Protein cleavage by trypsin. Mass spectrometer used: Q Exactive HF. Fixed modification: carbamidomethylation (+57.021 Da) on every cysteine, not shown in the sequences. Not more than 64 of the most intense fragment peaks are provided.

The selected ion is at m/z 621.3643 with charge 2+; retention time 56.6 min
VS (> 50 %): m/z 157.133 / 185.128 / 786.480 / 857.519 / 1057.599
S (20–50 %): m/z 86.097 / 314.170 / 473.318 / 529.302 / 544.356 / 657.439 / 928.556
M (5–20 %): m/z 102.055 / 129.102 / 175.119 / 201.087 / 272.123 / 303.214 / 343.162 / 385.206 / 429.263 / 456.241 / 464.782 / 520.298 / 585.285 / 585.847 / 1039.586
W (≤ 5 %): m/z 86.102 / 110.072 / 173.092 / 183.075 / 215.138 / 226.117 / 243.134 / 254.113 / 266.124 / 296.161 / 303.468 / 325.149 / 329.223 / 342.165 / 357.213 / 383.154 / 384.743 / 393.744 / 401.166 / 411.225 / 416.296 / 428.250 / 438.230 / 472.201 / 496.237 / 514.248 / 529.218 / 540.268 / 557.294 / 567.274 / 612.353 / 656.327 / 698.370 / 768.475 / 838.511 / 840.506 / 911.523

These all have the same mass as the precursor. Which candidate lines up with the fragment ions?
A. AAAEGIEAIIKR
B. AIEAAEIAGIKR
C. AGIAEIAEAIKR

B
Series b and y, matched ions: 5 for A, 22 for B and 4 for C.

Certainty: 0.99
Peak annotations:
imm L/I 86.097
imm E 102.055
a2 157.133
EA-28 internal 173.092
y1 175.119
EA-18 internal 183.075
b2 185.128
EA internal 201.087
IE-28 internal 215.138
IE internal 243.134
EAA-18 internal 254.113
EAA internal 272.123
b3-18 296.161
y2 303.214
b3 314.170
y6^2 329.223
a4 357.213
y7-18^2 384.743
b4 385.206
y7^2 393.744
EAAE internal 401.166
y3 416.296
a5 428.250
y8^2 429.263
b5-18 438.230
b5 456.241
y9^2 464.782
y4 473.318
y10-18^2 520.298
y10^2 529.302
y5 544.356
a6 557.294
b6-18 567.274
b6 585.285
y11^2 585.847
p-18^2 612.353
y6 657.439
b7 698.370
y7-18 768.475
y7 786.480
y8 857.519
y9-17 911.523
y9 928.556
y10-18 1039.586
y10 1057.599